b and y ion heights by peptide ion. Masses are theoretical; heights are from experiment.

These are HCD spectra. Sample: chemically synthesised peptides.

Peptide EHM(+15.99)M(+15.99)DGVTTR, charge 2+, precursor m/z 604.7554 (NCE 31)
175.119; 81 y(1),
267.109; 999 b(2),
276.167; 27 y(2),
377.214; 437 y(3),
414.144; 39 b(3),
471.705; 22 y(8)^2,
476.283; 74 y(4),
533.304; 961 y(5),
540.234; 441 y(9)^2,
648.331; 523 y(6),
676.207; 10 b(5),
733.228; 25 b(6),
795.367; 566 y(7),
942.402; 476 y(8),
1079.461; 26 y(9)

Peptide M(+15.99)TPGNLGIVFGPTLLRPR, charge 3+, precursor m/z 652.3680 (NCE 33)
175.119; 55 y(1),
249.090; 114 b(2),
272.172; 22 y(2),
426.774; 28 y(7)^2,
455.285; 39 y(8)^2,
528.819; 36 y(9)^2,
578.353; 158 y(10)^2,
634.896; 48 y(11)^2,
663.406; 332 y(12)^2,
719.948; 130 y(13)^2,
776.970; 58 y(14)^2,
805.480; 150 y(15)^2,
854.007; 999 y(16)^2,
1056.631; 35 y(9)

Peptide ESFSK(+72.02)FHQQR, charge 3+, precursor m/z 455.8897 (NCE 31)
175.119; 137 y(1),
217.082; 71 b(2),
284.651; 220 y(4)^2,
303.178; 97 y(2),
358.185; 256 y(5)^2,
431.236; 264 y(3),
458.243; 323 y(6)^2,
501.759; 999 y(7)^2,
568.295; 283 y(4),
575.294; 236 y(8)^2,
618.810; 53 y(9)^2,
715.363; 327 y(5),
915.480; 38 y(6),
1002.512; 30 y(7)

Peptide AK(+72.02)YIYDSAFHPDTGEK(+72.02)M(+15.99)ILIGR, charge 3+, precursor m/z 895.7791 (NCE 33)
175.119; 96 y(1),
232.140; 118 y(2),
272.160; 999 b(2),
345.224; 50 y(3),
435.224; 449 b(3),
458.309; 74 y(4),
548.308; 25 b(4),
571.393; 32 y(5),
709.371; 63 y(12)^2,
711.371; 9 b(5),
718.428; 18 y(6),
777.901; 120 y(13)^2,
886.954; 22 y(15)^2,
913.430; 12 b(7),
918.544; 36 y(7),
930.470; 81 y(16)^2,
987.983; 64 y(17)^2,
1047.587; 10 y(8),
1069.515; 224 y(18)^2,
1104.608; 48 y(9),
1126.057; 111 y(19)^2,
1205.656; 114 y(10),
1207.589; 165 y(20)^2,
1320.683; 43 y(11),
1417.736; 609 y(12),
1554.794; 75 y(13),
1701.863; 17 y(14)

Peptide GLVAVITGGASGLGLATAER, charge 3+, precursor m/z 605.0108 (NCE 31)
171.113; 458 b(2),
175.119; 332 y(1),
270.181; 501 b(3),
274.145; 61 y(5)^2,
304.162; 40 y(2),
341.218; 438 b(4),
375.199; 222 y(3),
415.740; 13 y(8)^2,
440.287; 208 b(5),
476.246; 502 y(4),
547.283; 859 y(5),
553.371; 46 b(6),
580.307; 19 y(13)^2,
654.419; 41 b(7),
660.367; 466 y(6),
687.373; 6 y(15)^2,
711.440; 8 b(8),
717.389; 999 y(7),
768.461; 13 b(9),
821.960; 14 y(18)^2,
830.473; 69 y(8),
839.499; 15 b(10),
887.495; 163 y(9),
926.531; 14 b(11),
974.527; 202 y(10),
983.552; 47 b(12),
1045.564; 11 y(11),
1096.636; 26 b(13),
1102.585; 16 y(12),
1153.658; 16 b(14),
1159.607; 122 y(13),
1260.654; 193 y(14)

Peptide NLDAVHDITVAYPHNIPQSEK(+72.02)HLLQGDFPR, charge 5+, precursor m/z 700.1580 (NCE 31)
175.119; 677 y(1),
228.134; 560 b(2),
419.240; 650 y(3),
439.722; 54 b(8)^2,
471.249; 99 y(11)^3,
490.246; 219 b(9)^2,
534.267; 367 y(4),
539.780; 78 b(10)^2,
541.791; 238 y(9)^2,
554.274; 75 b(15)^3,
575.297; 77 y(14)^3,
575.299; 77 b(11)^2,
591.289; 999 y(5),
624.320; 33 b(17)^3,
696.692; 250 y(17)^3,
706.370; 113 y(11)^2,
719.347; 437 y(6),
729.043; 243 y(18)^3,
749.886; 185 y(12)^2,
765.353; 201 b(7),
773.886; 343 b(14)^2,
807.077; 501 y(20)^3,
813.915; 133 y(13)^2,
832.431; 757 y(7),
851.422; 187 b(22)^3,
862.442; 827 y(14)^2,
873.782; 140 y(22)^3,
878.437; 265 b(8),
889.117; 89 b(23)^3,
911.477; 362 y(23)^3,
918.984; 304 y(15)^2,
945.515; 552 y(8),
979.484; 147 b(9),
995.505; 480 y(25)^3,
1028.528; 122 y(26)^3,
1044.535; 133 y(17)^2,
1082.574; 216 y(9),
1093.061; 334 y(18)^2,
1149.590; 156 b(11),
1174.593; 13 y(19)^2,
1210.111; 101 y(20)^2,
1282.690; 39 y(10),
1310.169; 32 y(22)^2,
1498.765; 33 y(12),
1723.876; 35 y(14)

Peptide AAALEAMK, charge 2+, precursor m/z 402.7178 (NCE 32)
143.081; 999 b(2),
147.113; 234 y(1),
214.119; 153 b(3),
278.153; 154 y(2),
296.162; 17 y(5)^2,
327.203; 11 b(4),
331.681; 16 y(6)^2,
349.190; 147 y(3),
367.199; 33 y(7)^2,
456.245; 30 b(5),
478.233; 178 y(4),
591.317; 160 y(5),
662.354; 357 y(6),
733.391; 33 y(7)

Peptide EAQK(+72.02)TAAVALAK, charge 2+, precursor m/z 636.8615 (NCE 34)
147.113; 501 y(1),
201.087; 315 b(2),
218.150; 303 y(2),
329.146; 68 b(3),
331.234; 228 y(3),
402.271; 325 y(4),
501.340; 114 y(5),
529.262; 63 b(4),
572.377; 291 y(6),
630.309; 60 b(5),
643.414; 503 y(7),
744.461; 999 y(8),
944.578; 366 y(9),
1072.636; 101 y(10)

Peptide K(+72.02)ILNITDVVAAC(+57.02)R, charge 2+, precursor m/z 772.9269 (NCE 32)
175.119; 999 y(1),
314.207; 915 b(2),
427.292; 579 b(3),
485.284; 30 b(8)^2,
541.334; 196 b(4),
616.327; 83 y(11)^2,
654.419; 154 b(5),
685.871; 43 b(12)^2,
870.493; 39 b(7),
891.435; 72 y(8)

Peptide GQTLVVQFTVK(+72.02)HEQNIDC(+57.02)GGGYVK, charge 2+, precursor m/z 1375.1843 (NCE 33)
147.113; 145 y(1),
186.087; 543 b(2),
246.181; 181 y(2),
287.135; 999 b(3),
400.219; 577 b(4),
409.245; 129 y(3),
466.266; 215 y(4),
499.287; 535 b(5),
523.287; 119 y(5),
580.309; 241 y(6),
598.356; 231 b(6),
873.483; 119 b(8),
1539.817; 127 b(13)

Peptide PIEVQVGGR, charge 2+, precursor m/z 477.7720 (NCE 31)
175.119; 88 y(1),
211.144; 306 b(2),
232.140; 7 y(2),
258.648; 1 y(5)^2,
289.162; 122 y(3),
340.187; 222 b(3),
388.230; 122 y(4),
429.246; 16 y(8)^2,
439.255; 53 b(4),
516.289; 210 y(5),
567.314; 24 b(5),
615.357; 366 y(6),
666.382; 23 b(6),
723.404; 9 b(7),
744.400; 999 y(7),
857.484; 269 y(8)

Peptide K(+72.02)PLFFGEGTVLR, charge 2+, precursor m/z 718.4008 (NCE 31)
175.119; 585 y(1),
298.176; 21 b(2),
411.260; 999 b(3),
545.341; 97 y(5),
558.329; 36 b(4),
618.343; 285 y(11)^2,
731.405; 269 y(7),
878.473; 724 y(8),
1025.542; 764 y(9),
1138.625; 406 y(10),
1148.599; 39 b(10),
1235.678; 898 y(11)

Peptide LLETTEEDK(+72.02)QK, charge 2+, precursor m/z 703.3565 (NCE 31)
147.113; 412 y(1),
227.175; 999 b(2),
275.171; 152 y(2),
356.218; 150 b(3),
424.703; 23 y(6)^2,
475.227; 77 y(7)^2,
475.287; 343 y(3),
590.314; 259 y(4),
687.356; 221 b(6),
719.357; 329 y(5),
848.400; 218 y(6),
931.425; 132 b(8),
949.447; 403 y(7),
1050.495; 509 y(8),
1131.542; 3 b(9),
1179.538; 640 y(9),
1292.622; 121 y(10)

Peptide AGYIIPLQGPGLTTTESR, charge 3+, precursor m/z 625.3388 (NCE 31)
129.066; 52 b(2),
175.119; 203 y(1),
262.151; 211 y(2),
292.129; 999 b(3),
347.672; 2 y(6)^2,
391.194; 123 y(3),
405.213; 579 b(4),
481.251; 175 y(9)^2,
492.241; 173 y(4),
509.762; 101 y(10)^2,
518.297; 220 b(5),
573.791; 70 y(11)^2,
593.289; 330 y(5),
615.350; 75 b(6),
630.333; 24 y(12)^2,
678.859; 838 y(13)^2,
694.337; 533 y(6),
728.434; 28 b(7),
735.402; 139 y(14)^2,
807.421; 91 y(7),
856.493; 37 b(8),
864.442; 156 y(8),
873.475; 11 y(16)^2,
913.514; 25 b(9),
961.495; 348 y(9),
1018.516; 648 y(10),
1067.588; 5 b(11),
1146.575; 189 y(11),
1259.659; 53 y(12)